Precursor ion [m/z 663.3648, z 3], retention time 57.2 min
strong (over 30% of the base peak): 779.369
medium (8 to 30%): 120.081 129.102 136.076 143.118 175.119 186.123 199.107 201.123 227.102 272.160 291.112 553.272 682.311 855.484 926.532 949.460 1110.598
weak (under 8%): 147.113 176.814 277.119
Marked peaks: 175.119 y1 +R; 553.272 y5; 682.311 y6 +E; 779.369 y7 +P; 949.460 y9 +AV; 186.123 b2 +GK; 855.484 b9; 926.532 b10 +A; 120.081 b3-H2O^2; 199.107 internal PE-CO; 227.102 internal PE; 272.160 internal TGL; 136.076 imm(Y)
Proposed sequence: GKALVDTGLAIAVPEGTYGR
Match confidence: 0.65
Could also be: GKALVDTGIAIAVPEGTYGR, probability 0.25
Measured neutral mass: 1987.073 Da

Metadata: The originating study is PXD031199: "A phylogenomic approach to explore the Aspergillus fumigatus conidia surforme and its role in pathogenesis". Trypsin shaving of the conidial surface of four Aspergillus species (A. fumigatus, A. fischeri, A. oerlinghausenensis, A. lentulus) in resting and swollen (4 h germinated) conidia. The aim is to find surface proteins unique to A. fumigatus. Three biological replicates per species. Recorded for this sample: material: conidial surface peptides (trypsin shaving); medium: potato dextrose agar. Digested with trypsin. Instrument for these spectra: Q Exactive HF.